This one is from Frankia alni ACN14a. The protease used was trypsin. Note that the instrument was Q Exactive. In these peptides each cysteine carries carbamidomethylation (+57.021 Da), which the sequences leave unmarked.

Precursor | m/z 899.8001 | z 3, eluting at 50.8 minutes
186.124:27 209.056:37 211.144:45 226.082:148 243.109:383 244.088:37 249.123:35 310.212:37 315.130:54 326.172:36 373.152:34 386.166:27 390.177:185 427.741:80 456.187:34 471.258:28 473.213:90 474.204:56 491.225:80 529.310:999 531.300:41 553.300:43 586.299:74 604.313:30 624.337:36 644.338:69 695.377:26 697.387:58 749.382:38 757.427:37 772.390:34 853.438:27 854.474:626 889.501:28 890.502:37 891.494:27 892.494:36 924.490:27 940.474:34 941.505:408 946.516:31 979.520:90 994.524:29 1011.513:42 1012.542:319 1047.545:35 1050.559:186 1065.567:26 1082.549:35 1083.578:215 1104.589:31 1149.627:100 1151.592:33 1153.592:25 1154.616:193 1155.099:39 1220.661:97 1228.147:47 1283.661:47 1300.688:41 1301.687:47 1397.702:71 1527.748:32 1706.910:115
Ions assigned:
529.310  y5
644.338  y6 +D
757.427  y7 +L
854.474  y8 +P
427.741  y8 2+
941.505  y9 +S
471.258  y9 2+
1012.542  y10 +A
1083.578  y11 +A
1154.616  y12 +A
1283.661  y13 +E
1397.702  y14 +N
1706.910  y17 +PLV
946.516  y19 2+ +GK
1047.545  y21 2+ +SD
1228.147  y24 2+ +FTL
243.109  b2 +NQ
390.177  b3 +F
491.225  b4 +T
604.313  b5 +L
1300.688  b12
772.390  b14 2+ +NE
994.524  y10-H2O
1065.567  y11-H2O
226.082  b2-NH3
373.152  b3-NH3
473.213  b4-H2O
586.299  b5-H2O
186.124  internal GK
211.144  internal PL
249.123  internal FT
310.212  internal PLV
315.130  internal NEA
326.172  internal PLD
386.166  internal NEAA
553.300  internal PLVNE
624.337  internal PLVNEA
1301.687  b12 13C
Candidate sequences:
1) NQFTLSDGKPLVNEAAASPLDPSAVR, 0.99
Formula: C117H189N33O40 | Monoisotopic mass: 2696.3770 Da | Error: +0.6 ppm | Matched intensity: 79% | Cleavages seen: 16 of 25 | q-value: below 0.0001 | From protein: ATP synthase subunit alpha (atpA, Q0RDB2) | Position in protein: 510-535 | Taxon: Frankia alni